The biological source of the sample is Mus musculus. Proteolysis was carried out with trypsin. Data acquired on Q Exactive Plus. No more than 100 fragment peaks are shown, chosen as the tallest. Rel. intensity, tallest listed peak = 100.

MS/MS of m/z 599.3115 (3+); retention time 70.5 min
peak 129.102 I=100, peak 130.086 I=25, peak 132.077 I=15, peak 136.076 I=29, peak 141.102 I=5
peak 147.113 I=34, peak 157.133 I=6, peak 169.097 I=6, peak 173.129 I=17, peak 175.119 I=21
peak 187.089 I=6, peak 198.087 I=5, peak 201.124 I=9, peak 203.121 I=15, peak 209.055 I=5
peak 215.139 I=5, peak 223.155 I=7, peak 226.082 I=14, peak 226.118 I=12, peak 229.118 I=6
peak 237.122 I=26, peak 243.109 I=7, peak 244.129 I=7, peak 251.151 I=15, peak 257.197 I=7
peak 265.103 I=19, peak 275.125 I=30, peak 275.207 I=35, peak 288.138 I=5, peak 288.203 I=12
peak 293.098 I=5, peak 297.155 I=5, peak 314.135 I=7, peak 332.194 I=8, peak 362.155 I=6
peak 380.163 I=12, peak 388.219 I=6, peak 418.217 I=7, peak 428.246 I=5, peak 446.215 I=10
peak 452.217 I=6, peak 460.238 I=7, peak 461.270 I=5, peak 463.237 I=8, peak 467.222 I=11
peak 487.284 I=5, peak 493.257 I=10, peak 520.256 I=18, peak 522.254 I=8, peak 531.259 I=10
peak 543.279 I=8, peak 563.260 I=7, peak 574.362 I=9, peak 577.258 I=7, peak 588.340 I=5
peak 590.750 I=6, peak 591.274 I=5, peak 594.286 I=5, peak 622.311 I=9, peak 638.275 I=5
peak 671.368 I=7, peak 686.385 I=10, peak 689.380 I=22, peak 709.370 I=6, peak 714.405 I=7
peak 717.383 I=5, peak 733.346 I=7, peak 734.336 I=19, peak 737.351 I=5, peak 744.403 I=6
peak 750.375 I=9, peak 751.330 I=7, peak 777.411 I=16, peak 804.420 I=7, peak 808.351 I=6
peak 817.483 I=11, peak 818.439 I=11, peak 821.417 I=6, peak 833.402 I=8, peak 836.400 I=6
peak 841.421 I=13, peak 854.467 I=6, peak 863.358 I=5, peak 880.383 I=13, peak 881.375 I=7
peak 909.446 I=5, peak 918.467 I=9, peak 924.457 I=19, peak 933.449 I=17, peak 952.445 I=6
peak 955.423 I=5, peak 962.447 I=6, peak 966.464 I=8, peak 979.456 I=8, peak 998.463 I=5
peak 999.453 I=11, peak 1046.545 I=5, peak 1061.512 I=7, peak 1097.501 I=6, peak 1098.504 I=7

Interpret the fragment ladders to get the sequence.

With a charge of 3+, the precursor at m/z 599.3115 amounts to 1794.913 Da as a neutral molecule.

We read the y series from the C-terminus, starting from water plus a proton (19.018):
y1 147.113: +128.095 = K
y2 275.207: +128.094 = K
y ion 461.270: +186.063 = possibly W, or A + D, or E + G (order not shown)
y ion 574.362: +113.092 = L/I
y ion 689.380: +115.018 = D
y ion 817.483: +128.103 = K
The whole peptide (MH+) lies 978.44 above the last y ion, matching an unassigned stretch

Stepping through the b ions from the N-terminus, beginning from a proton (1.007):
b2 243.109: +242.102 = possibly N + Q (order not shown)
b3 380.163: +137.054 = H
b4 493.257: +113.094 = L/I
b6 751.330: +258.073 = maybe E + E
b7 880.383: +129.053 = E
b8 979.456: +99.073 = V

Sequence with mass gaps: [242.102]HL[258.073]EVKDL[186.063]KK. Mass does not tell L from I, so L stands for either.

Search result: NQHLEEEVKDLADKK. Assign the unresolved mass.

242.102: NQ, 242.102 by calculation
258.073: EE, 258.085 by calculation
186.063: AD, 186.064 by calculation
Peptide mass: 1794.911 Da (calculated).

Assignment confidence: 0.99
Peaks accounted for: 147.113: y1; 275.207: y2; 461.270: y4; 574.362: y5; 689.380: y6; 817.483: y7; 777.411: y13++; 243.109: b2; 380.163: b3; 493.257: b4; 751.330: b6; 880.383: b7; 979.456: b8; 129.102: y1-H2O; 130.086: y1-NH3; 257.197: y2-H2O; 671.368: y6-H2O; 226.082: b2-NH3; 362.155: b3-H2O; 863.358: b7-NH3